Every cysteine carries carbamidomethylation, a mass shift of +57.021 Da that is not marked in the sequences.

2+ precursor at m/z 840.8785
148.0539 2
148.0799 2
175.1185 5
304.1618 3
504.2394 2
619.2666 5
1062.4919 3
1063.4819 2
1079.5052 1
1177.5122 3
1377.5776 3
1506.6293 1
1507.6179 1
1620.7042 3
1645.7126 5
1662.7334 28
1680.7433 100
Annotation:
1680.7433  precursor
619.2666  y5
175.1185  y1
1177.5122  b10
1377.5776  b12
1062.4919  b9
304.1618  y2
504.2394  y4
1506.6293  b13
Top hit: IQVLQQQADDAEER with a calcium ion in place of two protons (+37.947 Da); the site is not settled (confidence 40%) or MSQVMREWEEAER (confidence 25%)

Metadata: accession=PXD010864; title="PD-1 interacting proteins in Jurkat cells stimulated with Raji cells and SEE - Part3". The sample was prepared from Homo sapiens. Sample conditions: strain: Jurkat T cells with Raji B cells; material: cell lysate; extract: Strep-Tactin affinity purification of PD-1 complexes. The digest was prepared with trypsin. For these measurements the instrument was Orbitrap Fusion Lumos. These are deconvoluted peaks, so an ion of higher charge, the precursor included, can appear at its 1+ m/z.